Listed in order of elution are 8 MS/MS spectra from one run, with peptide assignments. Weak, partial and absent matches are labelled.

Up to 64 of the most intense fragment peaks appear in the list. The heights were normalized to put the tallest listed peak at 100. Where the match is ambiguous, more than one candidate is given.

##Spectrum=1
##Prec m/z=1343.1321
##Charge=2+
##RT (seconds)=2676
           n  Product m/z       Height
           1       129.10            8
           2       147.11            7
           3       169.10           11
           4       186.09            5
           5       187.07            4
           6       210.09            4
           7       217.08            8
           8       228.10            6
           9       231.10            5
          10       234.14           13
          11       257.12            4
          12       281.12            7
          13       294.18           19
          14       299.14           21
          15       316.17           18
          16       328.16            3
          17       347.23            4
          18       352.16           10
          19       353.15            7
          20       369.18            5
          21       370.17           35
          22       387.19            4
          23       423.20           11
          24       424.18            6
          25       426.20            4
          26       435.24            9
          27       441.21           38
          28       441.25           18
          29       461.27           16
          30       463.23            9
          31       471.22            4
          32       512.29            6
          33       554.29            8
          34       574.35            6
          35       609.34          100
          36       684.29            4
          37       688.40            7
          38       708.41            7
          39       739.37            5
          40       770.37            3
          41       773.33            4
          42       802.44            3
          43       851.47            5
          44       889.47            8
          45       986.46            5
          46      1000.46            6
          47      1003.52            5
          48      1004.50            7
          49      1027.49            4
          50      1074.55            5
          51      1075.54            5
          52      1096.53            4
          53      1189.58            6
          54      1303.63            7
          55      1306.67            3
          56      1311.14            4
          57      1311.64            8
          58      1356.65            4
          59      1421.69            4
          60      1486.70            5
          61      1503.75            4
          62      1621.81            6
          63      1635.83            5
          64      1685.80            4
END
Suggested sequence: no confident match

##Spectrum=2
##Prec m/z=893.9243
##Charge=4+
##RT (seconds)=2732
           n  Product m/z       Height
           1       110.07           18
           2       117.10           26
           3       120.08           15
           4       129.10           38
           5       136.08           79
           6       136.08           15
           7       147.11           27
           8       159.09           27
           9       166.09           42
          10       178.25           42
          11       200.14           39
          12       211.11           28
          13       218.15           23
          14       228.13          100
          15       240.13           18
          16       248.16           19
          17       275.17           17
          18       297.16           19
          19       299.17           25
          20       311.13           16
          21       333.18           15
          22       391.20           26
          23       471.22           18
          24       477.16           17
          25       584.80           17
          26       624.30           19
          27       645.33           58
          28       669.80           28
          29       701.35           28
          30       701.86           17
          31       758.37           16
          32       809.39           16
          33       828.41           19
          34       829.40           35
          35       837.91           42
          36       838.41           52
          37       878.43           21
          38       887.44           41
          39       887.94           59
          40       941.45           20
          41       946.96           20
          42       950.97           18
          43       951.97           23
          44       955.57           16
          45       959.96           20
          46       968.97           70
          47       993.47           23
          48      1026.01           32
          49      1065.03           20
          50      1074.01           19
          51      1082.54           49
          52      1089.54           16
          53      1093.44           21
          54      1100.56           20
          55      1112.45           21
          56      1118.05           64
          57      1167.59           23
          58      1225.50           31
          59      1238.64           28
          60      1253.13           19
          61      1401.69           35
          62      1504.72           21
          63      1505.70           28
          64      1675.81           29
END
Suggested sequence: VQSDYSSTDAGNLANLYVGLCYAHQEKPNWTK - 0.90
Explained intensity: 63%
Cleavages seen: 15 of 31
Interpreted peaks:
110.07	immonium H
129.10	y1-H2O
136.08	immonium Y
147.11	y1
159.09	immonium W
200.14	a2
211.11	b2-NH3
228.13	b2
248.16	y2
297.16	b3-H2O
299.17	internal-NLA
391.20	internal-NLY
645.33	y5
701.35	y11^2
809.39	y13^2
829.40	y14-NH3^2
837.91	y14^2
838.41	y14^2 iso1
878.43	y15-H2O^2
887.44	y15^2
887.94	y15^2 iso1
959.96	y16-H2O^2
968.97	y16^2
1074.01	y18-NH3^2
1082.54	y18^2
1093.44	b11-H2O
1118.05	y19^2
1167.59	y9
1225.50	b12
1238.64	y10
1401.69	y11
1504.72	y12

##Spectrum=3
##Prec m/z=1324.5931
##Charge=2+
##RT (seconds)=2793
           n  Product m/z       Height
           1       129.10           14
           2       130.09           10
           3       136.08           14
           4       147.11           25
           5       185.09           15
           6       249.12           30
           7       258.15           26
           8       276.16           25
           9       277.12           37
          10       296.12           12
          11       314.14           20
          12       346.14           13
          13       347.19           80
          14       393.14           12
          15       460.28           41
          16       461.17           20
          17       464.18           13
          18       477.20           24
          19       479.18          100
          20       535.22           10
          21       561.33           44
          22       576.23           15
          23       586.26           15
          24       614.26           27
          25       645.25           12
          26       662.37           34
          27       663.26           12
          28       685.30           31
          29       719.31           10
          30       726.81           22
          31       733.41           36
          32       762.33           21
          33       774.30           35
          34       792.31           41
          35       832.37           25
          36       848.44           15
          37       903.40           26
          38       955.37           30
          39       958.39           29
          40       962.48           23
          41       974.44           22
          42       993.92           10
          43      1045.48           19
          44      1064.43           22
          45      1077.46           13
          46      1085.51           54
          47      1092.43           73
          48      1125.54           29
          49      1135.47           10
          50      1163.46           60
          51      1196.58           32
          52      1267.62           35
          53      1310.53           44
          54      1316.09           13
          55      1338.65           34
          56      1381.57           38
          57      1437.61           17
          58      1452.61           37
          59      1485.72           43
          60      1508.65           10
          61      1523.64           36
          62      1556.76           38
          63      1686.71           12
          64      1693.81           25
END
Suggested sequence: (+26)-YSSDPSEYHAFAAAYNDATTIAEK - 0.80
Interpreted peaks:
129.10	y1-H2O
130.09	y1-NH3
136.08	immonium Y
147.11	y1
185.09	internal-PS
249.12	a2
258.15	y2-H2O
276.16	y2
277.12	b2
296.12	internal-PSE-H2O
314.14	internal-PSE
346.14	b3-H2O
347.19	y3
393.14	internal-YND
460.28	y4
461.17	b4-H2O
464.18	internal-AYND
477.20	internal-PSEY
479.18	b4
561.33	y5
576.23	b5
614.26	internal-PSEYH
645.25	b6-H2O
662.37	y6
663.26	b6
685.30	internal-PSEYHA
726.81	b13^2
733.41	y7
762.33	b14^2
774.30	b7-H2O
792.31	b7
848.44	y8
955.37	b8
958.39	b17^2
962.48	y9
993.92	b18^2
1064.43	a9
1085.51	y20^2
1092.43	b9
1125.54	y10
1135.47	a10
1163.46	b10
1196.58	y11
1267.62	y12
1310.53	b11
1316.09	precursor-NH3^2
1338.65	y13
1381.57	b12
1452.61	b13
1485.72	y14
1523.64	b14
1556.76	y15
1686.71	b15
1693.81	y16

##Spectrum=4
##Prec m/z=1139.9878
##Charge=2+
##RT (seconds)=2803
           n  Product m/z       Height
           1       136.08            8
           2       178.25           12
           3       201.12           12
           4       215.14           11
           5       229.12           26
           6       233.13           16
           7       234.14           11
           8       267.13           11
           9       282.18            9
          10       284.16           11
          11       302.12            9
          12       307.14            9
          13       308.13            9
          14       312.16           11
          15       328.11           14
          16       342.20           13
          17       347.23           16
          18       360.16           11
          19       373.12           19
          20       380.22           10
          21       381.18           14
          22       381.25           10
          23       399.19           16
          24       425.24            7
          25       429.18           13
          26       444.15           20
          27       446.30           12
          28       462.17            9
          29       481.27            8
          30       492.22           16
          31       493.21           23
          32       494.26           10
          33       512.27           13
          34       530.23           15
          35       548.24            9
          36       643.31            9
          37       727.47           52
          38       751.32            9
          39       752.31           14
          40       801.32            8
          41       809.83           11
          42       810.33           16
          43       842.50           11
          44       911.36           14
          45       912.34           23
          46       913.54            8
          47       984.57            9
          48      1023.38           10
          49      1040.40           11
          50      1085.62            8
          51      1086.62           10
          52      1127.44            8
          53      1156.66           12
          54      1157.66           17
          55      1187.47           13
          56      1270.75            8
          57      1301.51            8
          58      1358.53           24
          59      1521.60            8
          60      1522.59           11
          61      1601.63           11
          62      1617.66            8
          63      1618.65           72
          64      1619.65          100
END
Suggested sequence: LDLTSMPYGNFQC(cam)C(cam)VGQ(deam)C(cam)K - 0.80 / LDLTSMPYGNFQ(deam)C(cam)C(cam)VGQC(cam)K - 0.15
Protein: Lipocalin-like domain-containing protein (CTM62_06575, A0A2D3L7J4)
Interpreted peaks (first sequence):
136.08	immonium Y
201.12	a2
229.12	b2
307.14	y2
342.20	b3
425.24	b4-H2O
493.21	y4
512.27	b5-H2O
643.31	b6-H2O
752.31	y6
809.83	y13^2
810.33	y13^2 iso1
912.34	y7
1023.38	y8-NH3
1040.40	y8
1187.47	y9
1301.51	y10
1358.53	y11
1521.60	y12
1522.59	y12 iso1
1601.63	y13-NH3
1618.65	y13
1619.65	y13 iso1

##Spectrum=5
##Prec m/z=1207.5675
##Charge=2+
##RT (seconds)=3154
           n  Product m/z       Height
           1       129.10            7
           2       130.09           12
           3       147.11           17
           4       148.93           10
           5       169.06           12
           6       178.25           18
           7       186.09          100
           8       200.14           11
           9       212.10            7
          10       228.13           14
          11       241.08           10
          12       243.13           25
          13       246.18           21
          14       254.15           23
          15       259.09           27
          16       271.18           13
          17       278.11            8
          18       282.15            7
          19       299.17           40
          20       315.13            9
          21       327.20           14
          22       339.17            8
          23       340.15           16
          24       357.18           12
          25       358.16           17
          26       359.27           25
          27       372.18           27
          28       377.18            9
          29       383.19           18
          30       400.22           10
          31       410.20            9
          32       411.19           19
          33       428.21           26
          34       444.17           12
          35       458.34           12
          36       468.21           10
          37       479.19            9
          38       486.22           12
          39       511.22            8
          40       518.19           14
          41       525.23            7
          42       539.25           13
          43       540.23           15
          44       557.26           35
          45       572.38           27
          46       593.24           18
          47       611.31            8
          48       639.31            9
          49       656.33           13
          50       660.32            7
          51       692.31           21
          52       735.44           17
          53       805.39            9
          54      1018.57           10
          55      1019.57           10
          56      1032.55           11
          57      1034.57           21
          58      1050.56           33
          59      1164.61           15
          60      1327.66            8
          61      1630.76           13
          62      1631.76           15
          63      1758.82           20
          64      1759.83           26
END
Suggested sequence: ANIEEVGAGDMYNPW(diox)YNVLVK - 0.85
Explained intensity: 81%
Cleavages seen: 15 of 20
Interpreted peaks:
129.10	y1-H2O
130.09	y1-NH3
147.11	y1
169.06	b2-NH3
186.09	b2
200.14	internal-NI-CO
212.10	internal-NP
228.13	internal-NI
241.08	internal-EE-H2O
243.13	internal-IE
246.18	y2
259.09	internal-EE
271.18	a3
278.11	internal-YN
282.15	b3-NH3
299.17	b3
327.20	internal-NVL
339.17	internal-NIE-H2O
340.15	internal-EEV-H2O
357.18	internal-NIE
358.16	internal-EEV
359.27	y3
372.18	internal-IEE
377.18	internal-YNV
400.22	a4
410.20	b4-H2O
411.19	b4-NH3
428.21	b4
458.34	y4
479.19	internal-PW(diox)Y
486.22	internal-NIEE
539.25	b5-H2O
540.23	b5-NH3
557.26	b5
572.38	y5
593.24	internal-YNPW(diox)
639.31	b6-NH3
656.33	b6
692.31	internal-PW(diox)YNV
735.44	y6
805.39	internal-PW(diox)YNVL
1050.56	y8
1164.61	y9
1327.66	y10
1630.76	y13
1631.76	y13 iso1
1758.82	y15
1759.83	y15 iso1

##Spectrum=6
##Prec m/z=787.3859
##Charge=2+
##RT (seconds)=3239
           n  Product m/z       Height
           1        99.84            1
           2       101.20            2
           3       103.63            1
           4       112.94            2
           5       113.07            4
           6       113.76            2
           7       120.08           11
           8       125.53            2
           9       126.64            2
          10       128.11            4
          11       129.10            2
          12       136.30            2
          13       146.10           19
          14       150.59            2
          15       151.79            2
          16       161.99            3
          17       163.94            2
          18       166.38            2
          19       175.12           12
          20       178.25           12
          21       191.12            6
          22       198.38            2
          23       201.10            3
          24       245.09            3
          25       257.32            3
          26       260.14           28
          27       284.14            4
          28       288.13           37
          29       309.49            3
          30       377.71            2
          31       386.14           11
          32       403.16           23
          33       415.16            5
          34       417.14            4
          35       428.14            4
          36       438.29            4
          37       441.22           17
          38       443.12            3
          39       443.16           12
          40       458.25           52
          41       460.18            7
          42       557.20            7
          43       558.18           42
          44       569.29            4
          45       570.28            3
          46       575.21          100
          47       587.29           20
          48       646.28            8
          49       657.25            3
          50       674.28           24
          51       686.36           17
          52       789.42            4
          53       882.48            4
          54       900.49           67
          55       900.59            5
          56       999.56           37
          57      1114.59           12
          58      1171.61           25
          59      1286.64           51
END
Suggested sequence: (+26)-FNDGDVITVEPWR - 0.75
Interpreted peaks:
120.08	immonium F
146.10	a1
175.12	y1
260.14	a2
284.14	internal-PW
288.13	b2
386.14	b3-NH3
403.16	b3
441.22	y3-NH3
443.16	b4-NH3
458.25	y3
460.18	b4
557.20	b5-H2O
558.18	b5-NH3
569.29	y4-H2O
575.21	b5
587.29	y4
646.28	a6
657.25	b6-NH3
674.28	b6
686.36	y5
882.48	y7-H2O
900.49	y7
999.56	y8
1114.59	y9
1171.61	y10
1286.64	y11

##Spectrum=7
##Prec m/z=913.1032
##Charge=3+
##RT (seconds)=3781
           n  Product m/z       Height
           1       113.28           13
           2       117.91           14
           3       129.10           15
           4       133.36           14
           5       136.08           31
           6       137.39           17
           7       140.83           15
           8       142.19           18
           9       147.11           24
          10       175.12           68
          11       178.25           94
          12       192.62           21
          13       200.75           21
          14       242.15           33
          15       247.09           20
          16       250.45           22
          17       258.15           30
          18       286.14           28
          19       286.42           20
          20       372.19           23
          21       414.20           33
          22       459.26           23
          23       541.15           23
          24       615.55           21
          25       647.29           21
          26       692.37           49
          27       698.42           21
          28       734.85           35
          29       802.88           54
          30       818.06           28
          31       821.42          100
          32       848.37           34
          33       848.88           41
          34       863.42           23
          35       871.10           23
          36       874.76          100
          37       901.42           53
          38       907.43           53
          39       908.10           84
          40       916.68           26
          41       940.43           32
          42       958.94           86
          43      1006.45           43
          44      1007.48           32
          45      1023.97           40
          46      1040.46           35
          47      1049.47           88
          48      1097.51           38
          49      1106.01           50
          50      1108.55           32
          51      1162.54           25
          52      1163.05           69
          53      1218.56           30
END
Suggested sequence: DGLQLLSMAIPYQYVADEAPSYVR with a potassium ion in place of a proton (+37.956 Da); the site is not settled - 0.40
Interpreted peaks:
136.08	immonium Y
175.12	y1
258.15	a3
286.14	b3
414.20	b4
692.37	y6
818.06	y21^3
821.42	y7
848.37	y14^2
848.88	y14^2 iso1
874.76	y23^3
907.43	precursor-NH3^3
940.43	y16^2
1040.46	y18-H2O^2
1049.47	y18^2
1097.51	y19-NH3^2
1106.01	y19^2
1162.54	y20^2

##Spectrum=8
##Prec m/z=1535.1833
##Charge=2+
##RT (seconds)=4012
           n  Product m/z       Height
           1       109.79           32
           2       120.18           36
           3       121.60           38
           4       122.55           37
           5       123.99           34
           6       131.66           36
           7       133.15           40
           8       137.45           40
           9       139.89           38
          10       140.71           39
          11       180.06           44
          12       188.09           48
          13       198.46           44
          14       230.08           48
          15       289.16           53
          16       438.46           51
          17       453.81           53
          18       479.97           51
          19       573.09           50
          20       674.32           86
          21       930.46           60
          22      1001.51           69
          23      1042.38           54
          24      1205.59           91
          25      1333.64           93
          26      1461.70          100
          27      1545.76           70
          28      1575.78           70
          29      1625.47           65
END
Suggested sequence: DNEVNDM(ox)MATMNLIQQGFAE(me)INAAENR - 0.15 / DNEVNDMM(ox)ATMNLIQQGFAE(me)INAAENR - 0.15 / DNEVNDMMATM(ox)NLIQQGFAE(me)INAAENR - 0.10
Interpreted peaks (first sequence):
230.08	b2
289.16	y2
674.32	y6
930.46	y8
1001.51	y9
1205.59	y11
1333.64	y12
1461.70	y13

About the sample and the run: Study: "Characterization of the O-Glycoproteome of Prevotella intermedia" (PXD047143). The sample derives from Prevotella intermedia ATCC 25611 = DSM 20706. The sample: strain: ATCC 25611. Proteolytic enzyme: trypsin. Acquisition instrument: Orbitrap Fusion Lumos.